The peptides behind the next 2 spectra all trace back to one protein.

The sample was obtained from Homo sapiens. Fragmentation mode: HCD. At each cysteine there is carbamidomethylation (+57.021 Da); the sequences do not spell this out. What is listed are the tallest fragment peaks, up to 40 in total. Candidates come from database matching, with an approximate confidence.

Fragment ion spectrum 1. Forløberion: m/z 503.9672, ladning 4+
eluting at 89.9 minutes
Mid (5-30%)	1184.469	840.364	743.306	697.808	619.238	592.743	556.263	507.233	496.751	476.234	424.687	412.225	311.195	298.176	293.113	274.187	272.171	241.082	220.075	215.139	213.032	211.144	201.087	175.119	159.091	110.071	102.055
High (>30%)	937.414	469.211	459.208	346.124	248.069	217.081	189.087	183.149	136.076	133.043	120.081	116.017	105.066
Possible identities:
  SEELCPLSCPPHSHYEA - firm
Labelled peaks: 102.055 -> imm(E), 110.071 -> imm(H), 133.043 -> imm(C(cam)), 136.076 -> imm(Y), 183.149 -> int PL-CO, 189.087 -> a2, 201.087 -> y2-H2O, 211.144 -> int PL, 217.081 -> b2, 220.075 -> int SC-CO, 248.069 -> int SC, 293.113 -> int YE, 298.176 -> int PLS, 346.124 -> b3, 459.208 -> b4, 469.211 -> y8(2+), 556.263 -> int PPHSH, 592.743 -> y10(2+), 619.238 -> b5, 697.808 -> y12(2+), 743.306 -> y6, 840.364 -> y7, 937.414 -> y8, 1184.469 -> y10

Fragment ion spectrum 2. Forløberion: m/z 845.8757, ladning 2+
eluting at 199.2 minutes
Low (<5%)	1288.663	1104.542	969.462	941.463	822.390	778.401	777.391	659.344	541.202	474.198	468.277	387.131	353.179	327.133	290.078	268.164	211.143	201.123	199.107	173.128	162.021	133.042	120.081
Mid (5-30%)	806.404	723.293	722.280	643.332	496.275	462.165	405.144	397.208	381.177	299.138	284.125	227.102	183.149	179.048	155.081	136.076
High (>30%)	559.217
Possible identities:
  YYPLGEVFYPGPEC - firm
Labelled peaks: 120.081 -> imm(F), 133.042 -> imm(C(cam)), 136.076 -> imm(Y), 155.081 -> int PG, 179.048 -> y1, 183.149 -> int PL-CO, 199.107 -> int PE-CO, 211.143 -> int PL, 227.102 -> int PE, 268.164 -> int PLG, 284.125 -> int GPE, 290.078 -> y2-H2O, 299.138 -> a2, 327.133 -> b2, 381.177 -> int PGPE, 387.131 -> y3-H2O, 397.208 -> int PLGE, 405.144 -> y3, 462.165 -> y4, 496.275 -> int PLGEV, 541.202 -> y5-H2O, 559.217 -> y5, 722.280 -> y6, 969.462 -> b8

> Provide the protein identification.
IgGFc-binding protein (FCGBP, Q9Y6R7).